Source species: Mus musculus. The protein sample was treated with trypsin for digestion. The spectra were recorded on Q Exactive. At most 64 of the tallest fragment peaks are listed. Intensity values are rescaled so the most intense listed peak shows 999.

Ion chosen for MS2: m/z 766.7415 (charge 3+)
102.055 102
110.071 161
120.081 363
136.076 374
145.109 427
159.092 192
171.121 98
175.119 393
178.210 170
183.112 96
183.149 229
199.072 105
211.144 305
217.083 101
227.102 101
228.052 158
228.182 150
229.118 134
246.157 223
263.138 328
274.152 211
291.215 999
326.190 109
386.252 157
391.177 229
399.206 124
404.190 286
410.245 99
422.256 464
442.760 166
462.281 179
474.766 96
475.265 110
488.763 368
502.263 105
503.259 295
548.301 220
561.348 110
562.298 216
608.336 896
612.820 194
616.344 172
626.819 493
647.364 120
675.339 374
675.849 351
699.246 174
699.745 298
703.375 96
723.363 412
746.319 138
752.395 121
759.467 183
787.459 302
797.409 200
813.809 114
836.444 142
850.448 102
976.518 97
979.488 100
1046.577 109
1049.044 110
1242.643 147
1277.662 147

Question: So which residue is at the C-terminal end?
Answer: K (lysine).

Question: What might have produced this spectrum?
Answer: {"[iTRAQ4plex]-EATEK[iTRAQ4plex]EFEPLLN[Deamidated]WMK[iTRAQ4plex]": 0.99}

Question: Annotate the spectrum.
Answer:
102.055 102 [immonium E]
110.071 161 [?]
120.081 363 [immonium F]
136.076 374 [?]
145.109 427 [cleaved tag]
159.092 192 [immonium W]
171.121 98 [?]
175.119 393 [?]
178.210 170 [?]
183.112 96 [?]
183.149 229 [?]
199.072 105 [?]
211.144 305 [?]
217.083 101 [?]
227.102 101 [?]
228.052 158 [?]
228.182 150 [?]
229.118 134 [?]
246.157 223 [a1]
263.138 328 [?]
274.152 211 [b1]
291.215 999 [y1]
326.190 109 [?]
386.252 157 [?]
391.177 229 [?]
399.206 124 [?]
404.190 286 [?]
410.245 99 [?]
422.256 464 [y2]
442.760 166 [?]
462.281 179 [?]
474.766 96 [?]
475.265 110 [y6^2]
488.763 368 [b6^2]
502.263 105 [?]
503.259 295 [?]
548.301 220 [?]
561.348 110 [?]
562.298 216 [b7^2]
608.336 896 [y3]
612.820 194 [?]
616.344 172 [?]
626.819 493 [b8^2]
647.364 120 [?]
675.339 374 [b9^2]
675.849 351 [?]
699.246 174 [?]
699.745 298 [?]
703.375 96 [?]
723.363 412 [y4]
746.319 138 [?]
752.395 121 [?]
759.467 183 [?]
787.459 302 [?]
797.409 200 [?]
813.809 114 [?]
836.444 142 [y5]
850.448 102 [?]
976.518 97 [b6]
979.488 100 [?]
1046.577 109 [y7]
1049.044 110 [?]
1242.643 147 [?]
1277.662 147 [?]